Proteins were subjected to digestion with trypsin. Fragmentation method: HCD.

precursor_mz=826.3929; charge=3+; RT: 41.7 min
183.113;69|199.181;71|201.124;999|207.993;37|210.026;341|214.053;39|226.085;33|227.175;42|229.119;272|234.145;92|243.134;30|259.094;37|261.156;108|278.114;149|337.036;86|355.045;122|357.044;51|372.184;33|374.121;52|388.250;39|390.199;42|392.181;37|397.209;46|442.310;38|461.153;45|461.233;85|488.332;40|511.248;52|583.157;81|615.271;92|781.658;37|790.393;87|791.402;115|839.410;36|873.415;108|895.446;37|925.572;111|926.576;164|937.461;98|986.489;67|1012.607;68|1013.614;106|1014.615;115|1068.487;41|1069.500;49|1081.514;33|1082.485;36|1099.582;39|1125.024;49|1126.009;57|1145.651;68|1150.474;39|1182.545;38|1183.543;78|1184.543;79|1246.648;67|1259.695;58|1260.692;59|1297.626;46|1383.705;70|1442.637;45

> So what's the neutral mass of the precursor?
Computed: 2476.157 Da. Method: (m/z − 1.00728) × 3.

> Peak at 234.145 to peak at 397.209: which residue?
The match is tyrosine (Y): gap 163.064, residue mass 163.063.

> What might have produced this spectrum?
#1 DLSDEELYEHFIINTFNYSK	almost certain, 99%

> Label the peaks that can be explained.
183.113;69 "n/a"|199.181;71 "n/a"|201.124;999 "a2"|207.993;37 "n/a"|210.026;341 "n/a"|214.053;39 "n/a"|226.085;33 "n/a"|227.175;42 "n/a"|229.119;272 "b2"|234.145;92 "y2"|243.134;30 "n/a"|259.094;37 "n/a"|261.156;108 "n/a"|278.114;149 "n/a"|337.036;86 "n/a"|355.045;122 "n/a"|357.044;51 "n/a"|372.184;33 "n/a"|374.121;52 "int(DEE)"|388.250;39 "n/a"|390.199;42 "n/a"|392.181;37 "n/a"|397.209;46 "y3"|442.310;38 "n/a"|461.153;45 "int(SDEE)"|461.233;85 "n/a"|488.332;40 "n/a"|511.248;52 "y4"|583.157;81 "n/a"|615.271;92 "n/a"|781.658;37 "n/a"|790.393;87 "n/a"|791.402;115 "n/a"|839.410;36 "n/a"|873.415;108 "y7"|895.446;37 "n/a"|925.572;111 "n/a"|926.576;164 "n/a"|937.461;98 "n/a"|986.489;67 "y8"|1012.607;68 "n/a"|1013.614;106 "n/a"|1014.615;115 "n/a"|1068.487;41 "n/a"|1069.500;49 "n/a"|1081.514;33 "y17^2"|1082.485;36 "n/a"|1099.582;39 "y9"|1125.024;49 "y18^2"|1126.009;57 "n/a"|1145.651;68 "n/a"|1150.474;39 "n/a"|1182.545;38 "n/a"|1183.543;78 "n/a"|1184.543;79 "n/a"|1246.648;67 "y10"|1259.695;58 "n/a"|1260.692;59 "n/a"|1297.626;46 "n/a"|1383.705;70 "y11"|1442.637;45 "n/a"